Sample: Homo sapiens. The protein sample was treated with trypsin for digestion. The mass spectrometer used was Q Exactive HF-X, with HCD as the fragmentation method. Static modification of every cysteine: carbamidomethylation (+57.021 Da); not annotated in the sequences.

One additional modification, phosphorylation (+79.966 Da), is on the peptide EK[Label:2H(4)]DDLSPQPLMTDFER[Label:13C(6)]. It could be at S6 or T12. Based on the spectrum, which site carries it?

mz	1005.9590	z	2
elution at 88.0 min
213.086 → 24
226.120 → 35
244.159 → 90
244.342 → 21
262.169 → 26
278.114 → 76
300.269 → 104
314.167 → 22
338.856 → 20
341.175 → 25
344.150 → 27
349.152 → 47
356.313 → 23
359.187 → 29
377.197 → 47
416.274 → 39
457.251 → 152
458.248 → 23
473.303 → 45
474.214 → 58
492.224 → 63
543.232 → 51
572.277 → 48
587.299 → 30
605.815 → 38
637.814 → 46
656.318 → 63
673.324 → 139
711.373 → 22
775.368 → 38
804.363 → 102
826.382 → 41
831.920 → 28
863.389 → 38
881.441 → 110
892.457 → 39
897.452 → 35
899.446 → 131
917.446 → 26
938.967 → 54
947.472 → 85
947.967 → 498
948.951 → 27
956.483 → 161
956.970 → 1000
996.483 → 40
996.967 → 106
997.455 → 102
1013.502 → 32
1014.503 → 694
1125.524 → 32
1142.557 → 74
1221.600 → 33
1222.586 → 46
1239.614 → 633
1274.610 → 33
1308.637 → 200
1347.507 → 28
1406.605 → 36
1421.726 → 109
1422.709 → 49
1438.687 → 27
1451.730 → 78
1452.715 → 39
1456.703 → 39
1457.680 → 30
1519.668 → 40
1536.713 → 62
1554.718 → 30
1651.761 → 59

There is a fit between y5 at 673.324, y6 at 804.363 and y10 at 1239.614 and S6, and none between y5 at 673.324, y6 at 804.363 and y10 at 1239.614 and T12. The site is S6: EK[Label:2H(4)]DDLS[Phospho]PQPLMTDFER[Label:13C(6)].

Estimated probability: 99%
Marked peaks: precursor-H3PO4(2+) at 956.97; y8 at 1014.50; y10 at 1239.61; y11-H3PO4 at 1308.64; y3 at 457.25; y5 at 673.32; b8-H3PO4 at 899.45; y12-H3PO4 at 1421.73; y6 at 804.36; precursor-NH3(2+) at 997.46; b2-H2O at 244.16; y9 at 1142.56; b4 at 492.22; y14-H3PO4 at 1651.76; b4-H2O at 474.21; y4 at 572.28; b3 at 377.20; y10-NH3 at 1222.59; y14-H3PO4(2+) at 826.38; b9-H3PO4 at 996.48; b13-H3PO4 at 1456.70; y15-H3PO4(2+) at 892.46; y11 at 1406.61; PQ internal at 226.12; y10-H2O at 1221.60; y9-NH3 at 1125.52; b5-H2O at 587.30; b3-H2O at 359.19; b2 at 262.17; y7 at 917.45